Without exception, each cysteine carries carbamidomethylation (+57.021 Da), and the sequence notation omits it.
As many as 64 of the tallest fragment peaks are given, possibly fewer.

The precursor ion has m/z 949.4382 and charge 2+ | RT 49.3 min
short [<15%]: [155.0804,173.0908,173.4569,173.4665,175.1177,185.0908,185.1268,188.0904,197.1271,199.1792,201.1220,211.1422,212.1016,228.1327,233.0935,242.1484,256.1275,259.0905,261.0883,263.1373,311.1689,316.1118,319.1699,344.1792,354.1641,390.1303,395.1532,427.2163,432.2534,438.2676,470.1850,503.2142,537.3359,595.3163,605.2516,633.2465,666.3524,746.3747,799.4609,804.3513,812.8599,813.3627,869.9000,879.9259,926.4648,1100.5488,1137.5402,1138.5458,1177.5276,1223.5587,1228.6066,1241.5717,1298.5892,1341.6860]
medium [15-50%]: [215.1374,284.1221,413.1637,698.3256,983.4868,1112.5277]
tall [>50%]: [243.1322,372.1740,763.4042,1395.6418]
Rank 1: LEEMPGEEGYPAYLGSR, probability 99%
Formula: C83H124N20O29S | Error: +2.9 ppm | Bonds covered: 14 of 16 | Measured neutral mass: 1896.862 Da
Fragment annotation:
372.17  b3
1395.64  y13
243.13  b2
763.40  y7
983.49  y9
215.14  a2
284.12  int(PGE)
1112.53  y10
413.16  int(PGEE)
698.33  y13^2
319.17  y3
175.12  y1
432.25  y4
1298.59  y12
633.25  int(PGEEGY)
259.09  int(EE)
926.46  y8
155.08  int(PG)
390.13  int(EEM)
470.19  int(PGEEG)
1241.57  y11
503.21  b4
233.09  int(EM-CO)
595.32  y5
666.35  y6
261.09  int(EM)
354.16  b3-H2O
1223.56  y11-H2O
344.18  a3
316.11  int(GEE)
746.37  y7-NH3

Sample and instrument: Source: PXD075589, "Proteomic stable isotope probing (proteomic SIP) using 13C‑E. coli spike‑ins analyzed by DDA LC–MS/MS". Fecal and culture pellets lysed in SDS/DTT with sonication, TCA/acetone precipitation, urea resolubilisation, iodoacetamide alkylation, FASP trypsin digestion, desalting; spike-in mixes analysed by nanoLC-MS/MS (XSelect CSH C18) on Orbitrap Fusion in DDA mode. Conditions of this sample: organism: mouse gut microbiome with Escherichia coli spike-in; material: feces peptides spiked with E. coli peptides; treatment: 13C-labeled E. coli peptide spike-in; dose: 50 atom% 13C. Proteolysis: trypsin. Spectra were acquired by HCD fragmentation; the instrument was Orbitrap Fusion.